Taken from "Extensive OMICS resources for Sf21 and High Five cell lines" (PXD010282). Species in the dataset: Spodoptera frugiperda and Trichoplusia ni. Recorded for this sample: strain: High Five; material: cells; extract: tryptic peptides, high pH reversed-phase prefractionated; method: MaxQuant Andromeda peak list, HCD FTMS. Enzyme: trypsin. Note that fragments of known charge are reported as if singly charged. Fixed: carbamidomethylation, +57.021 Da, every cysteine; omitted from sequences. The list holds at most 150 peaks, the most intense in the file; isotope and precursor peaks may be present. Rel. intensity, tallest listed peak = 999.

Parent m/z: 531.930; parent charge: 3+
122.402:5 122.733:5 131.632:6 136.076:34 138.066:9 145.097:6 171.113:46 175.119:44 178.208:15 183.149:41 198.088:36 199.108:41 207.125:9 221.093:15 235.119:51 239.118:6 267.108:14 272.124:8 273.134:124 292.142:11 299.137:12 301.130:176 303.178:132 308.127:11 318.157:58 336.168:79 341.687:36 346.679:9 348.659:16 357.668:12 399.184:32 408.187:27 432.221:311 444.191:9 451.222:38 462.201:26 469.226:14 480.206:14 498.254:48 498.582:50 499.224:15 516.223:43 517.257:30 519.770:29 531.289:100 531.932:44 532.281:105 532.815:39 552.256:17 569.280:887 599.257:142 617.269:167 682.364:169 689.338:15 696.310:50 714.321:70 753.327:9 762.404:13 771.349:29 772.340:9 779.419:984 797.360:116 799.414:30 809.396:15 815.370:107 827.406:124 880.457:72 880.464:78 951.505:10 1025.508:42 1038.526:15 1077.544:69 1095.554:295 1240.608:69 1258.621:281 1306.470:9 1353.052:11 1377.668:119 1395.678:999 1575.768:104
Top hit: TPHYGSATPLHEGAR, confident
Modifications: none
Chemical formula: C69H104N22O22
Intensity explained: 80%
Source protein: Transcription elongation factor SPT5 (LOC113493058, A0A7E5VEG3)
Residues: 861-875
Measured neutral mass: 1592.768 Da
Identified fragments: 175.119 y1, 303.178 y3, 432.221 y4, 569.280 y5, 682.364 y6, 341.687 y6++, 779.419 y7, 880.464 y8, 951.505 y9, 1038.526 y10, 519.770 y10++, 1095.554 y11, 1258.621 y12, 1395.678 y13, 199.108 b2, 336.168 b3, 714.321 b7, 357.668 b7++, 815.370 b8, 408.187 b8++, 1025.508 b10, 552.256 y5-NH3, 1077.544 y11-H2O, 1240.608 y12-H2O, 1377.668 y13-H2O, 689.338 y13-H2O++, 318.157 b3-H2O, 696.310 b7-H2O, 348.659 b7-H2O++, 797.360 b8-H2O, 399.184 b8-H2O++, 171.113 a2, 531.932 prec+++, 207.125 int PH-CO, 221.093 int YG, 235.119 int PH, 267.108 int HE, 273.134 int HY-CO, 301.130 int HY, 308.127 int YGS, 136.076 imm Y